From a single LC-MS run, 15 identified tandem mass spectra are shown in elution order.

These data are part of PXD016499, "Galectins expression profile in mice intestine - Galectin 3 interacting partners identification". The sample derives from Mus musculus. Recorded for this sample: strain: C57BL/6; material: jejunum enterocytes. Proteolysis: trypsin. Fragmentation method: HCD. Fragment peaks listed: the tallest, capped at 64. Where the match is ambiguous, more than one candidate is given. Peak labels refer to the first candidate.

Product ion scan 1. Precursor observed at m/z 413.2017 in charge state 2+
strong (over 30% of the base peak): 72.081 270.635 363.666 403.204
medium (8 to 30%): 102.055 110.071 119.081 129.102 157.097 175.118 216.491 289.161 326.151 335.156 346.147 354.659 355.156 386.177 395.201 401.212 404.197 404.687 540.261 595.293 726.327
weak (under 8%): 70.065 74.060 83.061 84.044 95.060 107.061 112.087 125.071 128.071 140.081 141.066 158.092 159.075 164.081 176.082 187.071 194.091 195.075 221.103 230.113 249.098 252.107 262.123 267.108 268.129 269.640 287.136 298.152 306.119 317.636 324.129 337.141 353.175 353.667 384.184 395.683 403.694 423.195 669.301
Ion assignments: {"y1": 175.12, "y3": 289.16, "y4": 403.20, "y5": 540.26, "y5++": 270.64, "y6": 669.30, "y6++": 335.16, "y7": 726.33, "y7++": 363.67, "b2": 157.10, "b4": 423.20, "y1-NH3": 158.09, "y4-NH3": 386.18, "y5-NH3++": 262.12, "y7-H2O++": 354.66, "y7-NH3++": 355.16, "b3-H2O": 268.13, "a2": 129.10, "a4": 395.20, "precursor-H2O++": 404.20, "precursor-NH3++": 404.69, "int. GE-CO": 159.08, "int. GE": 187.07, "int. EH-H2O": 249.10, "int. HN": 252.11, "int. EH": 267.11, "int. GEH-H2O": 306.12, "int. GEH": 324.13, "immonium V": 72.08, "immonium E-H2O": 84.04, "immonium E": 102.06, "immonium H": 110.07, "immonium R-NH3": 112.09}
Rank 1: VGEHNGGR
Estimated confidence: confident, 99%
Alternatives: -
Bond coverage: 6 of 7 | Protein match: Thioredoxin domain-containing protein 5 (Txndc5, Q91W90)

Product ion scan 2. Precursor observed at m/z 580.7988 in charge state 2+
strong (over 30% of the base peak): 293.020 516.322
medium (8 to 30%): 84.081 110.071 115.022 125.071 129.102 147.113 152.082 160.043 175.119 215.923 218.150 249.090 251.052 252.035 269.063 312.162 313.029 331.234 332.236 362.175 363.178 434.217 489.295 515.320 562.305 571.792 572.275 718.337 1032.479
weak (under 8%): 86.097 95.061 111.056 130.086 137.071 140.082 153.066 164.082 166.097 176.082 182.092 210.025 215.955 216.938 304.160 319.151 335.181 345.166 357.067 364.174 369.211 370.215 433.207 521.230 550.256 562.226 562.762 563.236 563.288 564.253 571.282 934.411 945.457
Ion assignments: {"y1": 175.12, "y2": 304.16, "y3": 433.21, "y6": 718.34, "y8": 945.46, "y9": 1032.48, "precursor-H2O++": 571.79, "precursor-NH3++": 572.28, "immonium K-NH3": 84.08}
Rank 1: KSVQPTSEER
Estimated confidence: probable, 90%
Alternatives: -
Bond coverage: 6 of 9 | Protein match: Septin-9 (Septin9, Q80UG5)

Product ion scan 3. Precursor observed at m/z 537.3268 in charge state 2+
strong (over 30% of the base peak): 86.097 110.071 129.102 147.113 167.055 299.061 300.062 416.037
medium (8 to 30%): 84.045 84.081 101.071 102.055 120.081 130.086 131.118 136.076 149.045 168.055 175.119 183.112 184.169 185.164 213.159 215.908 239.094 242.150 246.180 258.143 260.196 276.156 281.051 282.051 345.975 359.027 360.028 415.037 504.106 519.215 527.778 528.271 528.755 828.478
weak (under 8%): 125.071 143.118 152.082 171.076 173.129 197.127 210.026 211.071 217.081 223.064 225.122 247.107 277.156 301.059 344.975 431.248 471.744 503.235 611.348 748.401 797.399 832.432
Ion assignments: {"y1": 147.11, "y2": 246.18, "y5": 611.35, "y6": 748.40, "y7++": 431.25, "b2": 213.16, "b7": 828.48, "y1-H2O": 129.10, "y1-NH3": 130.09, "a2": 185.16, "int. HHLD": 503.24, "immonium K-NH3": 84.08, "immonium L/I": 86.10, "immonium H": 110.07}
Rank 1: VLLHHLDVK
Estimated confidence: confident, 99%
Alternatives: -
Bond coverage: 5 of 8 | Protein match: Neural cell adhesion molecule L1 (L1cam, P11627)

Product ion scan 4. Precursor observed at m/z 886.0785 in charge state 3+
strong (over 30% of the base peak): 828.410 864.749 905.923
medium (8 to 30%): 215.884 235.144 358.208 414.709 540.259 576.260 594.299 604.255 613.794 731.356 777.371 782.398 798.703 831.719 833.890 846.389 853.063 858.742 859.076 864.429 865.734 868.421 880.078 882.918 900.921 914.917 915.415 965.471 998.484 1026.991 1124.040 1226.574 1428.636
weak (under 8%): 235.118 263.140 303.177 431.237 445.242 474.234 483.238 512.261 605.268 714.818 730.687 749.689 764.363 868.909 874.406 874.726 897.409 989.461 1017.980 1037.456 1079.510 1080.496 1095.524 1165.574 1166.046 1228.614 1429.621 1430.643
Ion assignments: {"y3": 303.18, "y4": 431.24, "y5": 594.30, "y6": 731.36, "y7": 828.41, "y7++": 414.71, "y8": 965.47, "y8++": 483.24, "y9": 1079.51, "y9++": 540.26, "y10": 1226.57, "y10++": 613.79, "y12": 1428.64, "y12++": 714.82, "y13++": 764.36, "y15++": 905.92, "y17++": 998.48, "y18++": 1026.99, "y19++": 1095.52, "y20++": 1124.04, "y20+++": 749.69, "y21+++": 798.70, "b2": 263.14, "b5": 604.26, "b8": 846.39, "b13": 1430.64, "b16++": 914.92, "y15-NH3++": 897.41, "y18-H2O++": 1017.98, "b8-CH4SO": 782.40, "a2": 235.14, "a5": 576.26, "precursor-CH4SO+++": 864.75, "precursor-H2O+++": 880.08, "int. HP": 235.12, "b16++ isotope": 915.42}
Rank 1: VYM[Oxidation]GHGGKPWVSDFNHPHYQAGR
Estimated confidence: confident, 99%
Alternatives: -
Bond coverage: 16 of 22 | Protein match: Cytosolic non-specific dipeptidase (Cndp2, Q9D1A2)

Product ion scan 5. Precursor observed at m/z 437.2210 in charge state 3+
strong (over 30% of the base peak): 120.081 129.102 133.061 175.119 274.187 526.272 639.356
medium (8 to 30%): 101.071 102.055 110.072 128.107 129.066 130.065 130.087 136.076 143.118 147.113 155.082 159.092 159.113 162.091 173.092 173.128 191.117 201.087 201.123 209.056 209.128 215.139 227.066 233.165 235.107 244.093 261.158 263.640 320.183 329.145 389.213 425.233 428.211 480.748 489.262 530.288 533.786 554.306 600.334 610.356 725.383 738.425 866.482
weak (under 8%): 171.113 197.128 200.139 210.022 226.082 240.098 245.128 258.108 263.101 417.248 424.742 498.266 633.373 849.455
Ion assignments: {"y1": 175.12, "y2": 274.19, "y3": 389.21, "y4": 526.27, "y4++": 263.64, "y5": 639.36, "y5++": 320.18, "y6": 738.43, "y7": 866.48, "y8++": 498.27, "y9++": 533.79, "b2": 244.09, "y7-NH3": 849.46, "y7-H2O++": 424.74, "y7-NH3++": 425.23, "y8-H2O++": 489.26, "b2-H2O": 226.08, "b2-NH3": 227.07, "int. QAE": 329.15, "int. AEQV": 428.21, "immonium Q": 101.07, "immonium E": 102.06, "immonium H": 110.07}
Rank 1: DQAEQVLHDVR
Estimated confidence: confident, 99%
Alternatives: -
Bond coverage: 9 of 10 | Protein match: Trifunctional purine biosynthetic protein adenosine-3 (Gart, Q64737)

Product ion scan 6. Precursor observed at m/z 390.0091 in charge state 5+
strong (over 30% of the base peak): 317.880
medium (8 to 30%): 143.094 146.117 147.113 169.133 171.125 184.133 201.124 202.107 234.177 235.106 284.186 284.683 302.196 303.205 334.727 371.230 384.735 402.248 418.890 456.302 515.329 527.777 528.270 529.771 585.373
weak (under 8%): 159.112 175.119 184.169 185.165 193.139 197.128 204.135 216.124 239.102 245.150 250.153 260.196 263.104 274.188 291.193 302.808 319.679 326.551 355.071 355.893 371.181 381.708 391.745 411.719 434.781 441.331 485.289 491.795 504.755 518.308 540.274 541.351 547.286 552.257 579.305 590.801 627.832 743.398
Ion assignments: {"y1": 147.11, "y4": 547.29, "y8++": 504.76, "y9++": 540.27, "y10++": 590.80, "a2": 185.17}
Rank 1: VIPHFTATADAFKEDRK
Estimated confidence: probable, 90%
Alternatives: -
Bond coverage: 5 of 16 | Protein match: Protein disulfide-isomerase A5 (Pdia5, Q921X9)

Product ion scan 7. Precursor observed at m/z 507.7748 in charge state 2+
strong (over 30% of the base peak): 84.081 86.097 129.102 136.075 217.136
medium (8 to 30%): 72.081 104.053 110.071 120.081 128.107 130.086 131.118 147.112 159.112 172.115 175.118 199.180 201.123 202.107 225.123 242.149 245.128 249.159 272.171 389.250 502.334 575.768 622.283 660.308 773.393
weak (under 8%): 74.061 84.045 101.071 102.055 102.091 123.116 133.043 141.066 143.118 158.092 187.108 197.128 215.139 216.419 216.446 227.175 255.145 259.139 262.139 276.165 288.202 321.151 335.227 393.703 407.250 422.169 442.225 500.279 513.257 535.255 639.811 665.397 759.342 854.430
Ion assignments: {"y1": 175.12, "y2": 272.17, "y4": 500.28, "y5": 660.31, "y6": 773.39, "b2": 242.15, "y1-NH3": 158.09, "y2-NH3": 255.15, "y7-H2O++": 442.23, "b2-NH3": 225.12, "immonium V": 72.08, "immonium E-H2O": 84.05, "immonium L/I": 86.10, "immonium Q": 101.07, "immonium E": 102.06, "immonium C(cam)": 133.04}
Rank 1: LQIC[Carbamidomethyl]VEPR
Estimated confidence: confident, 99%
Alternatives: -
Bond coverage: 5 of 7 | Protein match: Mucosa-associated lymphoid tissue lymphoma translocation protein 1 homolog (Malt1, Q2TBA3)
Further peaks fit a co-eluting peptide: MIKPFFHSLC[Carbamidomethyl]DK (3+), giving y1 147.11, y2 262.14, y3 422.17, y4 535.26, y5 622.28, y6 759.34

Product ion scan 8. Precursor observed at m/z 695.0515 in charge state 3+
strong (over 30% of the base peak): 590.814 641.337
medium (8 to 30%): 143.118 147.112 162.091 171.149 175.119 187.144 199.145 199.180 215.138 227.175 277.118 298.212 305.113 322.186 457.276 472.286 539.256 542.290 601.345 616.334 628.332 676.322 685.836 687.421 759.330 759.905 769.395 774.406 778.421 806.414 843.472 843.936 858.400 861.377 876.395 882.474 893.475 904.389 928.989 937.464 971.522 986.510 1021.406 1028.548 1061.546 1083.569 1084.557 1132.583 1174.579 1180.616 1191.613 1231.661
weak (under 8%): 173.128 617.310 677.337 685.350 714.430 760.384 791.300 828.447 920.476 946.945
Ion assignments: {"y1": 175.12, "y9": 1061.55, "y10": 1132.58, "y11": 1231.66, "y11++": 616.33, "y15++": 843.94, "y16++": 893.48, "y17++": 928.99, "b2": 227.18, "b3": 298.21, "b15++": 806.41, "y7-NH3": 778.42, "y17-NH3++": 920.48, "a2": 199.18}
Rank 1: ILAVNNNIVAHEDHAVVVR
Estimated confidence: probable, 90%
Alternatives: -
Bond coverage: 8 of 18 | Protein match: Na(+)/H(+) exchange regulatory cofactor NHE-RF4 (Nherf4, Q99MJ6)

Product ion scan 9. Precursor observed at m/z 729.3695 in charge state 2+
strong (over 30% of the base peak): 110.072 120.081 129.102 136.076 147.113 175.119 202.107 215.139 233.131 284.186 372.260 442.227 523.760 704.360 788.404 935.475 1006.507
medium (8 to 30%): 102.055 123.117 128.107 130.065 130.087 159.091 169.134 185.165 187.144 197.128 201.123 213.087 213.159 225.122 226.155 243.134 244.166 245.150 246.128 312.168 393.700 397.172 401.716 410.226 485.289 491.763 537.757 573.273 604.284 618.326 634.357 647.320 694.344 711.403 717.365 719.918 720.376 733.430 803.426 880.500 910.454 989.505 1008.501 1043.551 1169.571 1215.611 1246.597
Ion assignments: {"y1": 147.11, "y3": 372.26, "y5": 634.36, "y6": 733.43, "y7": 880.50, "y8": 1043.55, "y10": 1215.61, "b2": 243.13, "y1-H2O": 129.10, "y1-NH3": 130.09, "b2-H2O": 225.12, "b4-H2O": 397.17, "b11-H2O++": 647.32, "a1": 102.06, "a2": 215.14, "precursor-H2O++": 720.38, "immonium F": 120.08, "immonium Y": 136.08}
Rank 1: ELGDYFVFDPKK
Estimated confidence: confident, 98%
Alternatives: -
Bond coverage: 7 of 11 | Protein match: Protein diaphanous homolog 1 (Diaph1, O08808)

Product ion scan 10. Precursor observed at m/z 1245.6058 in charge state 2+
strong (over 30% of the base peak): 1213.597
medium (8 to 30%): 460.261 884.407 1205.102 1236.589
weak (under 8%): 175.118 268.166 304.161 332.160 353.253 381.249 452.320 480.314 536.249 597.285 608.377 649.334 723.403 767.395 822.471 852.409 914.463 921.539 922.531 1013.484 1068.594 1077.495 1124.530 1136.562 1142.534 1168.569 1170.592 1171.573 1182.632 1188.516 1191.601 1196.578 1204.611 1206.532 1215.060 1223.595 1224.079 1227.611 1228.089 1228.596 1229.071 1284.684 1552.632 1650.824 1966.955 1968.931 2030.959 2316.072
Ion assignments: {"y1": 175.12, "y2": 304.16, "y3": 460.26, "y8": 1077.50, "y9": 1206.53, "y14++": 884.41, "y19++": 1168.57, "b3": 268.17, "b4": 381.25, "b5": 480.31, "b6": 608.38, "b7": 723.40, "b8": 822.47, "b9": 921.54, "b12": 1284.68, "b18": 2030.96, "b20": 2316.07, "y8-CH4SO": 1013.48, "y9-CH4SO": 1142.53, "y9-H2O": 1188.52, "y12-NH3": 1552.63, "y14-CH4SO++": 852.41, "y19-CH4SO++": 1136.56, "b18-CH4SO": 1966.96, "a4": 353.25, "a5": 452.32, "precursor-H2O++": 1236.59}
Rank 1: GPLLVQDVVFTDEM[Oxidation]AHFDRER
Estimated confidence: confident, 99%
Alternatives: -
Bond coverage: 13 of 20

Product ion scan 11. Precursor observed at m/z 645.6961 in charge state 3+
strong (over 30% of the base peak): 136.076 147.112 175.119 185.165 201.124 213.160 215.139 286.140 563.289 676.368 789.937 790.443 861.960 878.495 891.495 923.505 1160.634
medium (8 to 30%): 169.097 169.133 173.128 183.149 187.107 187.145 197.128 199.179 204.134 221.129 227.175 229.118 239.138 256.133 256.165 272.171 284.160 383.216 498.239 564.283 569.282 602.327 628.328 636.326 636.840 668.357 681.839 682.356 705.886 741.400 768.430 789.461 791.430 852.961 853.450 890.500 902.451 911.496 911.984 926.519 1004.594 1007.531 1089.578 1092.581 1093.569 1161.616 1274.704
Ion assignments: {"y1": 147.11, "y7": 789.46, "y8": 926.52, "y9": 1089.58, "y10": 1160.63, "y12++": 705.89, "y13++": 741.40, "y14++": 789.94, "y16++": 861.96, "y17++": 911.50, "b2": 213.16, "y16-H2O++": 852.96, "y16-NH3++": 853.45, "a2": 185.17, "immonium Y": 136.08, "y14++ isotope": 790.44}
Rank 1: LVGSPAHIAYHLLSDLTK
Estimated confidence: confident, 99%
Alternatives: -
Bond coverage: 10 of 17 | Protein match: Acetyl-coenzyme A thioesterase (Acot12, Q9DBK0)

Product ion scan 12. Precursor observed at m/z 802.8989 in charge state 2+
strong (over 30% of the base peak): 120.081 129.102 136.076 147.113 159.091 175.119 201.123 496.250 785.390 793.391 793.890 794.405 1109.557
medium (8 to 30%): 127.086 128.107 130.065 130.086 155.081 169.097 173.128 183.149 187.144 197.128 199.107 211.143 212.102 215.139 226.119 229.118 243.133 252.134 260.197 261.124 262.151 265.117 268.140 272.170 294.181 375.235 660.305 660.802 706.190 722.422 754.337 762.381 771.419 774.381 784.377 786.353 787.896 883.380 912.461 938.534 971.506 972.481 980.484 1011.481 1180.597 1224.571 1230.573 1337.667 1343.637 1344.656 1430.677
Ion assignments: {"y1": 175.12, "y2": 262.15, "y3": 375.24, "y6": 722.42, "y9": 1109.56, "y10": 1224.57, "y11": 1337.67, "b2": 268.14, "b4": 496.25, "b6": 754.34, "b7": 883.38, "b10": 1230.57, "b11": 1343.64, "b12": 1430.68, "precursor-H2O++": 793.89, "immonium F": 120.08}
Rank 1: [Gln->pyro-Glu]-QRLDEEESFLLSR
Estimated confidence: confident, 99%
Alternatives: -
Bond coverage: 8 of 12 | Protein match: E3 ubiquitin-protein ligase TRIM31 (Trim31, Q8R0K2)

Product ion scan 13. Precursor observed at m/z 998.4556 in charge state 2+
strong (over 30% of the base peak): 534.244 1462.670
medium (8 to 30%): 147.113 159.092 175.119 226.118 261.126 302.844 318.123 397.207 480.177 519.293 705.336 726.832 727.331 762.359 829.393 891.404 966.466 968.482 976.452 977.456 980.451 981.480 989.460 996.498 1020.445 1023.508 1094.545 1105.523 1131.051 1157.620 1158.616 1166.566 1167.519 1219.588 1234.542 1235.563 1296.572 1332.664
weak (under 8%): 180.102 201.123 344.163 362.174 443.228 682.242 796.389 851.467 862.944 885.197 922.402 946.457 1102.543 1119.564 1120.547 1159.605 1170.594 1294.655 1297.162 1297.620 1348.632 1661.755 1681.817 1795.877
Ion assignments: {"y1": 175.12, "y4": 534.24, "y6": 762.36, "y7": 891.40, "y8": 1020.45, "y9": 1167.52, "y10": 1296.57, "y11++": 726.83, "b7": 829.39, "b9": 1105.52, "b10": 1234.54, "b12": 1462.67, "b14": 1661.76, "y2-NH3": 318.12, "b4-H2O": 397.21, "precursor-H2O++": 989.46, "y11++ isotope": 727.33}
Rank 1: [Acetyl]-SATIEREFEELDAQC[Carbamidomethyl]R
Estimated confidence: confident, 99%
Alternatives: -
Bond coverage: 9 of 15 | Protein match: Tyrosine-protein phosphatase non-receptor type 2 (Ptpn2, Q06180)

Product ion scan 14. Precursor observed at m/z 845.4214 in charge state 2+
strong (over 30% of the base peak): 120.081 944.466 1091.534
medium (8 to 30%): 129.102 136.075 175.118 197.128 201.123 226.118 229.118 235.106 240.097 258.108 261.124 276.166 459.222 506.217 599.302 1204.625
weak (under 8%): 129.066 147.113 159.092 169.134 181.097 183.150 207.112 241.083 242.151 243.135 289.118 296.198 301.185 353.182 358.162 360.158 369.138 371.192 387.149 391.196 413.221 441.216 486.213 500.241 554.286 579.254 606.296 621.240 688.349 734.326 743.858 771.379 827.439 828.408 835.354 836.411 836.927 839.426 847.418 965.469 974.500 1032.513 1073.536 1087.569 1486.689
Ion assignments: {"y1": 175.12, "y2": 276.17, "y3": 391.20, "y4": 506.22, "y5": 621.24, "y6": 734.33, "y7": 847.42, "y8": 944.47, "y9": 1091.53, "y10": 1204.63, "b2": 229.12, "b3": 358.16, "b4": 486.21, "b5": 599.30, "y9-H2O": 1073.54, "a2": 201.12, "precursor-H2O++": 836.41, "int. EQ-H2O": 240.10, "int. QL": 242.15, "int. EQ": 258.11, "int. EQL-H2O": 353.18, "int. EEQ-H2O": 369.14, "int. EQL": 371.19, "int. EEQ": 387.15, "immonium F": 120.08}
Rank 1: VEEQLFPLIDDDTR
Estimated confidence: confident, 99%
Alternatives: -
Bond coverage: 12 of 13 | Protein match: RNA polymerase II subunit A C-terminal domain phosphatase (Ctdp1, Q7TSG2)

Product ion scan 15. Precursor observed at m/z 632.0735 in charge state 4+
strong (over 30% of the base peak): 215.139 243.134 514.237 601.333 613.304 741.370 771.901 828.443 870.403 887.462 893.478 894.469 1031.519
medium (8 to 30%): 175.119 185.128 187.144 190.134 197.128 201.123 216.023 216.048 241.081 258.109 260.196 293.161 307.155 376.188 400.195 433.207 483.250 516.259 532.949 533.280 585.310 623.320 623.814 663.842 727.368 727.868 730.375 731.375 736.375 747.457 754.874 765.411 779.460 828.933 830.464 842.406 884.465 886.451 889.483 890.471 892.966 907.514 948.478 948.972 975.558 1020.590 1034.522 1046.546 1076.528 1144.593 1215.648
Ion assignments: {"y2": 260.20, "y6": 765.41, "y7": 894.47, "y8": 1031.52, "y8++": 516.26, "y9": 1144.59, "y10": 1215.65, "y12++": 736.38, "y13++": 771.90, "y14++": 828.44, "y15++": 892.97, "b3": 400.20, "b4": 514.24, "b5": 613.30, "b5++": 307.16, "b6": 741.37, "b7": 870.40, "y11-NH3++": 663.84, "y12-H2O++": 727.37, "y12-NH3++": 727.87, "y15-NH3++": 884.47, "y16-NH3++": 948.48, "b8-H2O++": 483.25, "a5": 585.31, "int. LA": 185.13, "int. TL-CO": 187.14, "int. TL-H2O": 197.13, "int. TL": 215.14, "int. EL": 243.13, "int. QE": 258.11, "y16-NH3++ isotope": 948.97}
Rank 1: RQDNVQELAQQAIHEFQETLK
Estimated confidence: confident, 99%
Alternatives: -
Bond coverage: 13 of 20 | Protein match: Antiviral innate immune response effector IFIT1 (Ifit1, Q64282)